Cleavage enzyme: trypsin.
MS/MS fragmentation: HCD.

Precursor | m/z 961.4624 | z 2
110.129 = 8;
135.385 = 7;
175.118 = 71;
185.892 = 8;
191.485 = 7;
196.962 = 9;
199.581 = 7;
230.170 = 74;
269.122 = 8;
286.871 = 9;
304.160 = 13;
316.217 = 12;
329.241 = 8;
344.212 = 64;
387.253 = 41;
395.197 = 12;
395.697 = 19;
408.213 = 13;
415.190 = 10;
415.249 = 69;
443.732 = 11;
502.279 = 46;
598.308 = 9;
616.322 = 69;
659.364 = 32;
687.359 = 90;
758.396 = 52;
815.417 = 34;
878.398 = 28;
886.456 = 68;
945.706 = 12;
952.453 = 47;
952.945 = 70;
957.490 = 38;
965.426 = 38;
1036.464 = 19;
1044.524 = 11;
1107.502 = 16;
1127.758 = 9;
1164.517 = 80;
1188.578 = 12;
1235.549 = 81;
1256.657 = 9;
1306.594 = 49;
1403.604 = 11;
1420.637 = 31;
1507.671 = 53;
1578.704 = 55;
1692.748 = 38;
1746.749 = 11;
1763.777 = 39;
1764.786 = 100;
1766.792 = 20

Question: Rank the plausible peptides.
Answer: [TMT6plex]-NASNAAGAASGSSSGAQER (99%)

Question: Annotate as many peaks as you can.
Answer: y1 +R = 175.118 | y2 +E = 304.160 | y9 = 878.398 | y10 +S = 965.426 | y11 +A = 1036.464 | y12 +A = 1107.502 | y13 +G = 1164.517 | y14 +A = 1235.549 | y15 +A = 1306.594 | y16 +N = 1420.637 | y17 +S = 1507.671 | y18 +A = 1578.704 | b1 +[TMT6plex]-N = 344.212 | b2 +A = 415.249 | b3 +S = 502.279 | b4 +N = 616.322 | b5 +A = 687.359 | b6 +A = 758.396 | b7 +G = 815.417 | b8 +A = 886.456 | b9 +A = 957.490 | b10 +S = 1044.524 | b12 +GS = 1188.578 | y3-NH3 = 415.190 | y16-NH3 = 1403.604 | b4-H2O = 598.308 | a1 = 316.217 | a2 = 387.253 | a5 = 659.364 | precursor-H2O^2 = 952.453 | precursor-NH3^2 = 952.945 | whole tag = 230.170

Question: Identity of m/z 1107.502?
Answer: What appears at m/z 1107.502 is y12, namely the last 12 residues (AASGSSSGAQER), charge 1+.